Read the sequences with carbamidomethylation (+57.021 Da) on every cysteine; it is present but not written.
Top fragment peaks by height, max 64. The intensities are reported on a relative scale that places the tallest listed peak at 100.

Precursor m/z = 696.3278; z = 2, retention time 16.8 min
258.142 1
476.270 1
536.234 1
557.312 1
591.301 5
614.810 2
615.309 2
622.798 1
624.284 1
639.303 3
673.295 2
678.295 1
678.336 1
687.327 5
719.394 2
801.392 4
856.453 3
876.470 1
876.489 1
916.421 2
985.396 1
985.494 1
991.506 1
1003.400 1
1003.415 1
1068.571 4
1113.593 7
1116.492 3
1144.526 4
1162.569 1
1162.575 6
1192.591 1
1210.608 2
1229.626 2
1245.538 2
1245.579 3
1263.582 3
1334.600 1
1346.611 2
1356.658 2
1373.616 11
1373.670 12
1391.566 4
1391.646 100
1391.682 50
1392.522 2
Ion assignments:
- 991.506: y8
- 1162.569: y10 +GN
- 639.303: y11++ +D
- 1003.415: b9
- 1116.492: b10 +I
- 1245.538: b11 +E
- 258.142: y2-H2O
- 985.396: b9-H2O
- 1391.646: precursor
Proposed peptide: NDGNDTRETIEK
Posterior probability: 90%
Elemental formula: C54H90N18O25
Calculated monoisotopic mass: 1390.6325 Da
Explained intensity: 42%
Bond coverage: 6 of 11
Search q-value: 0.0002
Precursor neutral mass: 1390.641 Da
Order not shown by the fragments: G3-N4, D5-T9

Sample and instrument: Organism: Chryseobacterium nematophagum. Conditions of this sample: material: culture supernatant (secreted proteins); time: overnight culture; extract: TCA precipitation. The peptides come from proteins digested with trypsin. Instrument for these spectra: timsTOF HT.